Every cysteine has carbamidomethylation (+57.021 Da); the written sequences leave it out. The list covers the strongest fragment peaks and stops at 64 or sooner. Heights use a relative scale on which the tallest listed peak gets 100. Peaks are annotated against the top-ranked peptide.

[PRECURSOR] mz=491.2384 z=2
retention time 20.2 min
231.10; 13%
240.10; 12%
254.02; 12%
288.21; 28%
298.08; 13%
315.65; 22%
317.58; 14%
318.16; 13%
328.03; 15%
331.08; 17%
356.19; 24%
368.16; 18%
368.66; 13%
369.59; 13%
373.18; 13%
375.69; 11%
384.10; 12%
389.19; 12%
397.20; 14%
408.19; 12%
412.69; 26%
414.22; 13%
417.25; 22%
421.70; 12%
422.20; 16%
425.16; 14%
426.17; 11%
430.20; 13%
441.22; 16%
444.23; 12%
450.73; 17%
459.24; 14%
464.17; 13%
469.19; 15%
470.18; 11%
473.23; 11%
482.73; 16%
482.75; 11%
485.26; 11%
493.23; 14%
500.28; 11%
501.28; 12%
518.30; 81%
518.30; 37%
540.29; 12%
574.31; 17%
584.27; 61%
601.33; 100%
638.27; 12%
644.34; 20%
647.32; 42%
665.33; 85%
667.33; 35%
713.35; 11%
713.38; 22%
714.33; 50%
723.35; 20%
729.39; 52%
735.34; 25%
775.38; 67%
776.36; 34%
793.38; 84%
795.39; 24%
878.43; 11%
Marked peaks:
288.21  y2
417.25  y3
518.30  y4
665.33  y5
793.38  y6
397.20  y6 2+
464.17  b4
500.28  y4-H2O
601.33  y5-CH4SO
647.32  y5-H2O
729.39  y6-CH4SO
775.38  y6-H2O
776.36  y6-NH3
459.24  precursor-CH4SO 2+
482.73  precursor-NH3 2+
First choice: STQM[Oxidation]TELR
Probability correct: 99%
PTMs: oxidation on M4
Elemental formula: C38H68N12O16S
Theoretical neutral mass: 980.4597 Da
Precursor mass error: +2.6 ppm
Explained intensity: 44%
Taxon: Caulobacter vibrioides
Observed mass: 980.462 Da

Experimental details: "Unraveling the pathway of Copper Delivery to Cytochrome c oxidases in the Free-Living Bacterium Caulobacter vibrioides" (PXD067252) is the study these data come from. Sample: Caulobacter vibrioides NA1000. The digest was prepared with trypsin. MS used: timsTOF Pro.